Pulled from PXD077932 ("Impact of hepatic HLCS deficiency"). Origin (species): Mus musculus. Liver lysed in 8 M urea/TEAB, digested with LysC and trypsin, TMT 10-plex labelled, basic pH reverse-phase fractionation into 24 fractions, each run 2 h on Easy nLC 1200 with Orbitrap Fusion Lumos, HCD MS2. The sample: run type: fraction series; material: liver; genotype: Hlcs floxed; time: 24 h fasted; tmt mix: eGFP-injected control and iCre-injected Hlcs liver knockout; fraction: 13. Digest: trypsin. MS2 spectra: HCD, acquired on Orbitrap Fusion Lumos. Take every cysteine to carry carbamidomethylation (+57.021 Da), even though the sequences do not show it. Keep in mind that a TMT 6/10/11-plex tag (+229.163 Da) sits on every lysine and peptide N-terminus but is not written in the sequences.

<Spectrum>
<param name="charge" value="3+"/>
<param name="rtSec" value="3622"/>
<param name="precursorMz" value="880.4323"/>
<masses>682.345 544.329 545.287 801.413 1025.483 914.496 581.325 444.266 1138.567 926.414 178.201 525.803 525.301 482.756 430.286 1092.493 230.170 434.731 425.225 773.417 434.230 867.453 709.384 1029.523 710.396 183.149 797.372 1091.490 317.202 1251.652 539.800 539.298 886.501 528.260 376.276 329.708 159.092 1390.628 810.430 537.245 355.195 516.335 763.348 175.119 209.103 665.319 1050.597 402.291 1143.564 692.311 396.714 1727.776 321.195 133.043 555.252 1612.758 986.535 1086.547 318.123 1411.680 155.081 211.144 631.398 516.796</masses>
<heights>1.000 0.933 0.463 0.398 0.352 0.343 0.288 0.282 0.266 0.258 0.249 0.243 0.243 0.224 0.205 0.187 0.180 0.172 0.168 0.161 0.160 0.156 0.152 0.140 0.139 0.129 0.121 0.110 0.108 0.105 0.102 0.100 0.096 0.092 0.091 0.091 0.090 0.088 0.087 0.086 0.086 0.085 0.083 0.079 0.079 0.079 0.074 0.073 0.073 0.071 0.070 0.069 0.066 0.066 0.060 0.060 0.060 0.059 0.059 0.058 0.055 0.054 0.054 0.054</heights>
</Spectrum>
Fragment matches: 537.245 y4; 1091.490 y10; 444.266 b2 +VD; 581.325 b3 +H; 709.384 b4 +Q; 355.195 b4++; 810.430 b5 +T; 867.453 b6 +G; 434.230 b6++; 482.756 b7++ +P; 539.298 b8++ +I; 396.714 b5-H2O++; 425.225 b6-H2O++; 555.252 PGTNGQ internal; 159.092 immonium W; 230.170 cleaved tag; 434.731 b6++ isotope; 539.800 b8++ isotope
Ranking:
1. VDHQTGPIVWGEPGTNGQHAFY - probable
Formula: C117[13C]4H172N31[15N]O35; Calculated mass: 2638.2767 Da; Matched intensity: 25%; Bonds covered: 9 of 21